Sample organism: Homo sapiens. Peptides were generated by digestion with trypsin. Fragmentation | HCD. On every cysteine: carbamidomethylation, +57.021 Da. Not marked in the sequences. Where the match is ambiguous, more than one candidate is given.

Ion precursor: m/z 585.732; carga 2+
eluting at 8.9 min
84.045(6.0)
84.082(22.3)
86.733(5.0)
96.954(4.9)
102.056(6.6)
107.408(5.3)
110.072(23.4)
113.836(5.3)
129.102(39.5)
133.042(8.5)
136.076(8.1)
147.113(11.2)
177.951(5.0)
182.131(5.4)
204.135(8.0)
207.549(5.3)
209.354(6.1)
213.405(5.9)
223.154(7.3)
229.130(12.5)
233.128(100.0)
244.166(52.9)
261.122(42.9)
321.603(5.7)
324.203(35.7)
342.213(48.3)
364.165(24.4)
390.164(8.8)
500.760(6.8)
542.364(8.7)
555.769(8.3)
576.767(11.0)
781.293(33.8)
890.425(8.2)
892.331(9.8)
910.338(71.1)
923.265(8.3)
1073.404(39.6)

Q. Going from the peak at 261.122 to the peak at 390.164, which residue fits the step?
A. Gap 129.042: glutamate (E), residue mass 129.043.

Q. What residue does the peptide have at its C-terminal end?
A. K, that is, lysine.

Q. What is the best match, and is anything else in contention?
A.
- PYECQECGK: near certain

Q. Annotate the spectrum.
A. 233.128 [a2] | 910.338 [y7] | 261.122 [b2] | 1073.404 [y8] | 129.102 [y1-H2O] | 781.293 [y6] | 364.165 [y3] | 84.082 [K-NH3 immonium] | 147.113 [y1] | 892.331 [y7-H2O] | 390.164 [b3] | 133.042 [C(cam) immonium] | 136.076 [Y immonium] | 204.135 [y2] | 102.056 [E immonium] | 84.045 [E-H2O immonium]

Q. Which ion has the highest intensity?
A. For m/z 233.128, the assignment is a2: the first 2 residues (PY), charge 1+, minus CO.

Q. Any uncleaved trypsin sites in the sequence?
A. Zero.

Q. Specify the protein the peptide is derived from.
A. Zinc finger protein 136 (ZNF136, P52737), residues 223 to 231 (shared; other genes: 6).